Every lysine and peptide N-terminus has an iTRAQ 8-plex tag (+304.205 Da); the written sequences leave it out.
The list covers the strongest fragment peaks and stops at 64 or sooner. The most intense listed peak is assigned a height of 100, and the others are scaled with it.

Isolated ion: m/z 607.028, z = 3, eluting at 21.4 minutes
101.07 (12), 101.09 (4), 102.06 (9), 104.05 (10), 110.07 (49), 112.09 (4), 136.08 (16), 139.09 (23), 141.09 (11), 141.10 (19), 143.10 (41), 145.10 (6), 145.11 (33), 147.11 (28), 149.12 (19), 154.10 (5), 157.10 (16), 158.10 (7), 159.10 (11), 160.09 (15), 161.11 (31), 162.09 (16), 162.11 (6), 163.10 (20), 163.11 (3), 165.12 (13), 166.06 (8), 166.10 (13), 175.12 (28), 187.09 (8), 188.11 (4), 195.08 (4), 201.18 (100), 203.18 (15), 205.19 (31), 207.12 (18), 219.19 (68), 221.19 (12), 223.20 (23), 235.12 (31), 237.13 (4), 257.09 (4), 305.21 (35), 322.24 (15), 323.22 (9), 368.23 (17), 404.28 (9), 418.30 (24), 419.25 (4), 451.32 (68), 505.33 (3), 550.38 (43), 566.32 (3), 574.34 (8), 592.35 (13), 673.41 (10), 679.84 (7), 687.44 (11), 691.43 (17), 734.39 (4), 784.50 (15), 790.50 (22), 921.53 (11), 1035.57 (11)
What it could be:
1. ISSVVMNPHVK - 99%
Calculated mass: 1818.0647 Da
Explained intensity: 30%
Bonds covered: 10 of 10
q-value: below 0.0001
Stretches of unproven order: none
Explained peaks: imm(M) 104.05, imm(H) 110.07, cleaved tag 305.21, b1 418.30, y1 451.32, b2 505.33, y2 550.38, b3-H2O 574.34, b3 592.35, b4-H2O 673.41, y3 687.44, b4 691.43, y4 784.50, b5 790.50, b6 921.53, b7 1035.57

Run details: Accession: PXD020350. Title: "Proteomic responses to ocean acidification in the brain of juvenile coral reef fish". Taxon: Acanthochromis polyacanthus. Sample conditions: material: whole brain; time: juvenile, 5 weeks old; extract: protein, tryptic peptides, SCX fractionated; mixed channels: control and elevated CO2 (short-term, long-term, inter-generational) for sensitive and tolerant parental phenotypes. Proteolytic enzyme: trypsin. The measurements were made on Q Exactive HF.